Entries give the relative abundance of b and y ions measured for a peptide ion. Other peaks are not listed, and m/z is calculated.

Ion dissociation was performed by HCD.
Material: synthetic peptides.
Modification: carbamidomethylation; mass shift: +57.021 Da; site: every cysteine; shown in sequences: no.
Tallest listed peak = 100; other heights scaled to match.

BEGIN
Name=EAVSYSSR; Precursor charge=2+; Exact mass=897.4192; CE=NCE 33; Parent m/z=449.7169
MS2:
175.119 ... 7 [y1+], 201.087 ... 19 [b2+], 262.151 ... 5 [y2+],
300.155 ... 1 [b3+], 349.183 ... 32 [y3+], 512.246 ... 35 [y4+],
599.278 ... 100 [y5+], 698.347 ... 27 [y6+], 769.384 ... 5 [y7+]
END

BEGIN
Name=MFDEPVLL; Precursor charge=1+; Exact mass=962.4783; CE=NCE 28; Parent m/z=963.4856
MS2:
245.186 ... 26 [y2+], 279.116 ... 12 [b2+], 394.143 ... 29 [b3+],
441.307 ... 100 [y4+], 523.186 ... 35 [b4+], 620.238 ... 12 [b5+],
719.307 ... 37 [b6+], 832.391 ... 23 [b7+]
END

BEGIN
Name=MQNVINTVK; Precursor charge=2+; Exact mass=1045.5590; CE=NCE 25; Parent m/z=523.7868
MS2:
147.113 ... 6 [y1+], 246.181 ... 2 [y2+], 260.106 ... 54 [b2+],
347.229 ... 4 [y3+], 374.149 ... 12 [b3+], 458.267 ... 13 [y8++],
461.272 ... 13 [y4+], 473.218 ... 12 [b4+], 574.356 ... 31 [y5+],
586.302 ... 4 [b5+], 673.424 ... 15 [y6+], 787.467 ... 100 [y7+],
915.526 ... 12 [y8+]
END

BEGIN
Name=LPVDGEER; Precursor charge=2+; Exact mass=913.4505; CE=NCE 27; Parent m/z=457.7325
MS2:
175.119 ... 1 [y1+], 211.144 ... 8 [b2+], 304.162 ... 4 [y2+],
310.213 ... 2 [b3+], 401.190 ... 100 [y7++], 425.239 ... 1 [b4+],
490.226 ... 8 [y4+], 605.253 ... 26 [y5+], 704.321 ... 25 [y6+],
801.374 ... 15 [y7+]
END

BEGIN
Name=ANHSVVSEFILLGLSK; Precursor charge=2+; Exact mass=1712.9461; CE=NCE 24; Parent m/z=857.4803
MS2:
147.113 ... 3 [y1+], 186.087 ... 1 [b2+], 234.145 ... 15 [y2+],
323.146 ... 36 [b3+], 347.229 ... 5 [y3+], 404.250 ... 30 [y4+],
410.178 ... 32 [b4+], 509.247 ... 36 [b5+], 517.334 ... 15 [y5+],
542.775 ... 4 [b10++], 599.317 ... 5 [b11++], 608.315 ... 39 [b6+],
630.419 ... 16 [y6+], 655.859 ... 2 [b12++], 684.370 ... 8 [b13++],
695.347 ... 5 [b7+], 740.912 ... 2 [b14++], 743.503 ... 7 [y7+],
764.940 ... 100 [y14++], 784.428 ... 2 [b15++], 821.962 ... 9 [y15++],
824.390 ... 8 [b8+], 890.571 ... 13 [y8+], 971.458 ... 8 [b9+],
1019.614 ... 12 [y9+], 1084.542 ... 13 [b10+], 1106.646 ... 58 [y10+],
1197.626 ... 13 [b11+], 1205.714 ... 67 [y11+], 1304.782 ... 33 [y12+],
1310.710 ... 11 [b12+], 1367.732 ... 6 [b13+], 1391.814 ... 43 [y13+],
1480.816 ... 4 [b14+], 1528.873 ... 2 [y14+]
END